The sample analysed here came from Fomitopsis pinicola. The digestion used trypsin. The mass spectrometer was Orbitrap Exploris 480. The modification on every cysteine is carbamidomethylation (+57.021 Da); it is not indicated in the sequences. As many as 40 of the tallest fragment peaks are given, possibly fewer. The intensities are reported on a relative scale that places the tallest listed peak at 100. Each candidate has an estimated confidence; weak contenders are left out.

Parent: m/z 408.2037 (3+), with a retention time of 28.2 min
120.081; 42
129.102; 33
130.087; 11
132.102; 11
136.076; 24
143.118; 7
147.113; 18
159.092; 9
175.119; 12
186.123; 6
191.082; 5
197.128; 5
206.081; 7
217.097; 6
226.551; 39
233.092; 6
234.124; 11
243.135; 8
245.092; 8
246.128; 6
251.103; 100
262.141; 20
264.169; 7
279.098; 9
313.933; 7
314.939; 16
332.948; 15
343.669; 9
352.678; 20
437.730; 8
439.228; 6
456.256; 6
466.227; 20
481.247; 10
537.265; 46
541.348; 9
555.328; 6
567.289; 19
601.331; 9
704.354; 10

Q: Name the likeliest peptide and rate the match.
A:
1. NFSGIHSTGFR	secure

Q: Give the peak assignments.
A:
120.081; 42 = imm F
129.102; 33 = ?
130.087; 11 = ?
132.102; 11 = ?
136.076; 24 = ?
143.118; 7 = ?
147.113; 18 = ?
159.092; 9 = ?
175.119; 12 = y1
186.123; 6 = ?
191.082; 5 = ?
197.128; 5 = ?
206.081; 7 = ?
217.097; 6 = ?
226.551; 39 = ?
233.092; 6 = ?
234.124; 11 = a2
243.135; 8 = ?
245.092; 8 = b2-NH3
246.128; 6 = ?
251.103; 100 = ?
262.141; 20 = ?
264.169; 7 = ?
279.098; 9 = ?
313.933; 7 = ?
314.939; 16 = ?
332.948; 15 = ?
343.669; 9 = y6-H2O++
352.678; 20 = y6++
437.730; 8 = y8++
439.228; 6 = internal-IHST
456.256; 6 = ?
466.227; 20 = ?
481.247; 10 = y9++
537.265; 46 = ?
541.348; 9 = ?
555.328; 6 = ?
567.289; 19 = y5
601.331; 9 = ?
704.354; 10 = y6

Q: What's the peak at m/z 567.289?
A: m/z 567.289 corresponds to y5, i.e. the last 5 residues (STGFR), charge 1+.

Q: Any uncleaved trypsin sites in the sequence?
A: None present.

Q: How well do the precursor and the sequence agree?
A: Since the calculated m/z is 408.2036, the error works out to +0.2 ppm.